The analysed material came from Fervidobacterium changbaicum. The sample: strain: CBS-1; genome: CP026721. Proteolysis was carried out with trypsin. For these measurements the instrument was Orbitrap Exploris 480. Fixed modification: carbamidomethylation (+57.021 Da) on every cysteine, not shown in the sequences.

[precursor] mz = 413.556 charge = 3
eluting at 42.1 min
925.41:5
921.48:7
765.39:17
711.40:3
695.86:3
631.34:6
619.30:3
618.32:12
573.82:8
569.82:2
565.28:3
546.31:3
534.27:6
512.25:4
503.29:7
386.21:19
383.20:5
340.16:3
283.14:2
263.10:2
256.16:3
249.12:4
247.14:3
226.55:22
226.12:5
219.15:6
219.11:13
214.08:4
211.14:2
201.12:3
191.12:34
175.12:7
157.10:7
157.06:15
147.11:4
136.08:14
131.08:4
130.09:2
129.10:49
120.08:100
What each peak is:
147.11: y1
503.29: y5
618.32: y6
765.39: y7
383.20: y7²⁺
921.48: y9
219.11: b2
129.10: y1-H2O
130.09: y1-NH3
191.12: a2
157.10: int(VG)
219.15: int(FV-CO)
247.14: int(FV)
256.16: int(VGV)
263.10: int(FD)
120.08: Imm-F
Candidates:
1. AFVGVFDGNGKK [99%]
Matched intensity: 64%
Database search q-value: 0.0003
Protein match: GLUG domain-containing protein (CBS1_07545, A0ABX5QT97)
Measured neutral mass: 1237.646 Da
Residues the ladder does not order: A1-F2, G4-V5, G8-K11